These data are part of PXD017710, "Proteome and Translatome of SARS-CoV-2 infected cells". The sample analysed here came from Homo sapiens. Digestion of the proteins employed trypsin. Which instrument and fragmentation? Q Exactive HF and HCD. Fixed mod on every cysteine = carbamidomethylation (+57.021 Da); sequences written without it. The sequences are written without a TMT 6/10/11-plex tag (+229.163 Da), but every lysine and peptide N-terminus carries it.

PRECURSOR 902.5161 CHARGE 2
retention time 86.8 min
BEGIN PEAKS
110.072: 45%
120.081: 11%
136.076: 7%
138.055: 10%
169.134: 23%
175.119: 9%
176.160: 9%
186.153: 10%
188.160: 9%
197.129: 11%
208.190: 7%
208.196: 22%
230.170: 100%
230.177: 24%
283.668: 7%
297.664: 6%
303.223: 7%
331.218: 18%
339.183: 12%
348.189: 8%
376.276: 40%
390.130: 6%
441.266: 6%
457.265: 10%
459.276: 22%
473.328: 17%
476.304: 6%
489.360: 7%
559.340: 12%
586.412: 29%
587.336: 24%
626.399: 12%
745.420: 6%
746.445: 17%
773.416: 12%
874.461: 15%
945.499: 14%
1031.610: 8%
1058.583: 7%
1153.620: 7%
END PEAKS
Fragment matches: 376.276 (y1 +K), 489.360 (y2 +L), 586.412 (y3 +P), 746.445 (y4 +C), 1031.610 (y7 +TAI), 331.218 (b1 +T), 459.276 (b2 +Q), 587.336 (b3 +Q), 773.416 (b4 +W), 874.461 (b5 +T), 945.499 (b6 +A), 1058.583 (b7 +I), 441.266 (b2-H2O), 303.223 (a1), 559.340 (a3), 745.420 (a4), 230.170 (tag ion)
Best candidate: TQQWTAICPLK
Confidence in the match: 0.99
Modified residues: only the fixed ones; Share of listed intensity explained: 54%; Cleavages seen: 10 of 10; Neutral mass: 1803.018 Da; Residues the ladder does not order: none